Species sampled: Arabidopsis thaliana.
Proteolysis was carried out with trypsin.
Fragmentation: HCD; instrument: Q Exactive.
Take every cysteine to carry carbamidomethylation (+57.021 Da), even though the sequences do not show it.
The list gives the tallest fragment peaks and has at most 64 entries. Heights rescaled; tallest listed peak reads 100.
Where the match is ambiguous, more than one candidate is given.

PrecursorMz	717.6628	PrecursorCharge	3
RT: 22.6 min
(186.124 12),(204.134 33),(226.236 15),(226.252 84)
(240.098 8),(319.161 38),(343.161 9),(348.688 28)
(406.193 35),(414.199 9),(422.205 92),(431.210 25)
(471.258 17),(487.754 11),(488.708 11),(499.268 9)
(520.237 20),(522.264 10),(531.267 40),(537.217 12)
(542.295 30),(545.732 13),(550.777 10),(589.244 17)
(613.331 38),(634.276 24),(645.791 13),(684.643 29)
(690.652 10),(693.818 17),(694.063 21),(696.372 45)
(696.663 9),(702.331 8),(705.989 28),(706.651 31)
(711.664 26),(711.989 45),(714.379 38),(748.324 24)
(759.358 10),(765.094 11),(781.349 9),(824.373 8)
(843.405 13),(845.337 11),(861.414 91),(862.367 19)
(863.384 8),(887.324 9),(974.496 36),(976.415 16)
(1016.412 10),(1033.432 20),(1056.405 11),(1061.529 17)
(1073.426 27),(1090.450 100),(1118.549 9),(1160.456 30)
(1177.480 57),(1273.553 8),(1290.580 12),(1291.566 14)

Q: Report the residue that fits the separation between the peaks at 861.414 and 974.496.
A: Gap 113.082: leucine or isoleucine (L/I), residue mass 113.084.

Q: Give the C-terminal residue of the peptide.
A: Lysine, K.

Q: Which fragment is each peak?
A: 204.134 = y2 | 319.161 = y3 | 406.193 = y4 | 520.237 = y5 | 634.276 = y6 | 748.324 = y7 | 862.367 = y8 | 976.415 = y9 | 488.708 = y9^2 | 1033.432 = y10 | 1090.450 = y11 | 545.732 = y11^2 | 1177.480 = y12 | 589.244 = y12^2 | 1290.580 = y13 | 645.791 = y13^2 | 471.258 = b5 | 542.295 = b6 | 613.331 = b7 | 714.379 = b8 | 861.414 = b9 | 431.210 = b9^2 | 974.496 = b10 | 487.754 = b10^2 | 1061.529 = b11 | 531.267 = b11^2 | 1118.549 = b12 | 702.331 = b15^2 | 759.358 = b16^2 | 186.124 = y2-18 | 845.337 = y8-17 | 1016.412 = y10-17 | 1073.426 = y11-17 | 537.217 = y11-17^2 | 1160.456 = y12-17 | 1273.553 = y13-17 | 696.372 = b8-18 | 348.688 = b8-18^2 | 843.405 = b9-18 | 422.205 = b9-18^2 | 522.264 = b11-18^2 | 550.777 = b12-18^2 | 693.818 = b15-17^2 | 711.664 = parent-18^3 | 711.989 = parent-17^3 | 343.161 = int. AAEA

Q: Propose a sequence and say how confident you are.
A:
#1 KAAEAAATM(ox)LSGGNNNNNSN(deam)GK [secure]

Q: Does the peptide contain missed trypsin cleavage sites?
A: The missed-cleavage count is 1, with no cut after K1.

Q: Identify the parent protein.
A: Interactor of constitutive active ROPs 2, chloroplastic (ICR2, Q9ZQC5), residues 509 to 530 (other genes whose proteins hold it: 3).

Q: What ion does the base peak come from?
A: m/z 1090.450, ion y11, the last 11 residues (GGNNNNNSNGK), charge 1+.

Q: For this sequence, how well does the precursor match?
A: The mass error is +0.3 ppm, as the calculated m/z is 717.6626.